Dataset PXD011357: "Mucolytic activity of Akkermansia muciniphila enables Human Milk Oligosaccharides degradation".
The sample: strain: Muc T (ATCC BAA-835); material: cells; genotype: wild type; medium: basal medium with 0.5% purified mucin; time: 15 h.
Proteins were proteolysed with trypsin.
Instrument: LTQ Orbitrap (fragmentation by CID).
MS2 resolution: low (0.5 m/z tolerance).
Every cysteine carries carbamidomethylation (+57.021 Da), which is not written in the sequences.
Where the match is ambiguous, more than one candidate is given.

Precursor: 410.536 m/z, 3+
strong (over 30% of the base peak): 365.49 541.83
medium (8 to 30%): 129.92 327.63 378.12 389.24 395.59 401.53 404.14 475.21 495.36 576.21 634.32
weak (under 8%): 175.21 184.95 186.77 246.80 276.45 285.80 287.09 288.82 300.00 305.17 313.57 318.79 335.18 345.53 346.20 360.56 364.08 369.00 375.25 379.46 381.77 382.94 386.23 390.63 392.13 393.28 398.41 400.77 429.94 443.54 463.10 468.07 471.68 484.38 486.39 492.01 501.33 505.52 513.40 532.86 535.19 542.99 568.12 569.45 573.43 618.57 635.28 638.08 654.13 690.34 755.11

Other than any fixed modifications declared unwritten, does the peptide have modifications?
None to report.

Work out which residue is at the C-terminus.
Lysine, written K.

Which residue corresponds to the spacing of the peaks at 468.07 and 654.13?
gap=186.06; residue=tryptophan (W); residue mass=186.08

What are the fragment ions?
305.17 y3; 404.14 y4; 475.21 y5; 576.21 y6; 468.07 b5; 654.13 b6; 327.63 b6^2+; 378.12 b7^2+; 541.83 b11^2+; 129.92 y1-NH3

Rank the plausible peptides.
#1 DGHSAWTAVSAK (confident, 99%)

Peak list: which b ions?
b5, b6, b7 and b11.

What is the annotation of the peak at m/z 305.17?
m/z 305.17 corresponds to y3, i.e. the last 3 residues (SAK), charge 1+.